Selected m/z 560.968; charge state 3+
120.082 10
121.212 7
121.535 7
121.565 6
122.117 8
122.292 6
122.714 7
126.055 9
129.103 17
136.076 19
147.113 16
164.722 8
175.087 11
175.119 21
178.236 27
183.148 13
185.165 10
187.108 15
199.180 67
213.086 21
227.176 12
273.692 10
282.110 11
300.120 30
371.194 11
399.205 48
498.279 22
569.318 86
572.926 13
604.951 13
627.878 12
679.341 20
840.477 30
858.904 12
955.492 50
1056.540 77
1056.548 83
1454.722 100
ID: LLPDSVTN[Deamidated]GTIAVHSR [near certain]
Modifications: deamidation on N8
Taxon: Trichoplusia ni
Order not fixed by the main ion series: D4-V6, G9-I11, H14-S15
Peaks accounted for:
| m/z | ion |
|---|---|
| 1454.722 | y14 |
| 569.318 | y5 |
| 1056.540 | y10 |
| 199.180 | a2 |
| 955.492 | y9 |
| 399.205 | y3 |
| 300.120 | PDS internal |
| 840.477 | y8 |
| 498.279 | y4 |
| 175.119 | y1 |
| 213.086 | PD internal |
| 679.341 | y13^2 |
| 187.108 | SV internal |
| 227.176 | b2 |
| 282.110 | PDS-H2O internal |

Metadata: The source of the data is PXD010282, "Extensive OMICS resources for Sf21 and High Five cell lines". The study covers Spodoptera frugiperda and Trichoplusia ni. The sample: strain: High Five; material: cells; extract: tryptic peptides, high pH reversed-phase prefractionated; method: MaxQuant Andromeda peak list, HCD FTMS. The digestion used trypsin. Fragment peaks have been charge-reduced to 1+ wherever their charge could be determined.